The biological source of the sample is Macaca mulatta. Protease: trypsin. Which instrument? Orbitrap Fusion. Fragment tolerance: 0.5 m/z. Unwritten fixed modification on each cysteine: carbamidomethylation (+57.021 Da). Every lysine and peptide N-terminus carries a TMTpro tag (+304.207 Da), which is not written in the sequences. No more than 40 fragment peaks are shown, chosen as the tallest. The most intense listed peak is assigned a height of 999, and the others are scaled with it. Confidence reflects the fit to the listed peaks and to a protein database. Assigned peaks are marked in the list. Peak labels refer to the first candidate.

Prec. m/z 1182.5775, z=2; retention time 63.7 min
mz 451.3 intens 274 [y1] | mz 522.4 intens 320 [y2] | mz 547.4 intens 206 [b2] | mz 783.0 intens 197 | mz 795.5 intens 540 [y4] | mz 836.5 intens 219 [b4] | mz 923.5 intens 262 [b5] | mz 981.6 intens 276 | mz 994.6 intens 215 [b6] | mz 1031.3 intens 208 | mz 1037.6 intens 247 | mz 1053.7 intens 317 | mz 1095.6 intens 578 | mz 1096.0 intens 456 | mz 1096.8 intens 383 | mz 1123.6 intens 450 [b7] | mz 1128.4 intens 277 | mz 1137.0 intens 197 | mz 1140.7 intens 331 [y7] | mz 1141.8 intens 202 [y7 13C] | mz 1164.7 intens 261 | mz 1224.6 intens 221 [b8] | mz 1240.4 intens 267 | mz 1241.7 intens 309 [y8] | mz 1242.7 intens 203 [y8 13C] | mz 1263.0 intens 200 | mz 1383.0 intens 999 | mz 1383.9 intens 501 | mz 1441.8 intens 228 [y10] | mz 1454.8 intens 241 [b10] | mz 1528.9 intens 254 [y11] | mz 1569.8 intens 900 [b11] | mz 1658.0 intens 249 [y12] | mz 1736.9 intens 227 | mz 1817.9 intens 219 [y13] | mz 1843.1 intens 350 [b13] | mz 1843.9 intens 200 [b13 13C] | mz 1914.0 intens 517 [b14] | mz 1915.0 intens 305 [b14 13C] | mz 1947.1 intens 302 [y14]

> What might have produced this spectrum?
IECESAETTEDCIAK
Match confidence: confident, 99%

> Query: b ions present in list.
b2, b4, b5, b6, b7, b8, b10, b11, b13 and b14.

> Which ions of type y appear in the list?
y1, y2, y4, y7, y8, y10, y11, y12, y13 and y14.

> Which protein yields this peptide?
Serotransferrin (TF, F7DHR8), residues 385 to 399; it is shared, with other genes numbering 1.